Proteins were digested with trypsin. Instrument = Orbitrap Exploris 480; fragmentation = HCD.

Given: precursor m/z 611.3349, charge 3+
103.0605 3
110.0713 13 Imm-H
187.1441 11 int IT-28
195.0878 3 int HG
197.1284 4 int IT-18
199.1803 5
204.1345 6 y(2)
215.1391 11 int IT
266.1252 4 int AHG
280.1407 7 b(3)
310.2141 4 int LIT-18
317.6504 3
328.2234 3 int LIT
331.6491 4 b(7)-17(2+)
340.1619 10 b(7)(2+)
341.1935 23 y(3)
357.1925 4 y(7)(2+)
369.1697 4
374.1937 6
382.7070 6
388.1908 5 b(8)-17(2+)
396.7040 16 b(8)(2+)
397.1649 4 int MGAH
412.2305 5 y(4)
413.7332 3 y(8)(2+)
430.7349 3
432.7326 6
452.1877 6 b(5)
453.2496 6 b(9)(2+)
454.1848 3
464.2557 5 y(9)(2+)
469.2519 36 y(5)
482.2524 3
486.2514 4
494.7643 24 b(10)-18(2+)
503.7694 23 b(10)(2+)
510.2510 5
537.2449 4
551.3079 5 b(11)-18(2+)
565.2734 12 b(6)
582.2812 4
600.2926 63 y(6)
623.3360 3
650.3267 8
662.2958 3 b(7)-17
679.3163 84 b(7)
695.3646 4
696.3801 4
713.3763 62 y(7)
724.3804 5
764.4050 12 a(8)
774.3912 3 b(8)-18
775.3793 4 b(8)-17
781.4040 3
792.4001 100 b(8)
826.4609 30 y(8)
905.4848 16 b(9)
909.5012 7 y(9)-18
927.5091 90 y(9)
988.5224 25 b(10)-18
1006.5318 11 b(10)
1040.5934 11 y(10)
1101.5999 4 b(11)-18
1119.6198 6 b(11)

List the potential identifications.
1. AAHGDINLITLLMGAHGK (secure)

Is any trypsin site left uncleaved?
Zero.

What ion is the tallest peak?
Assignment for m/z 792.4001: b(8), i.e. the first 8 residues (AAHGDINL), charge 1+.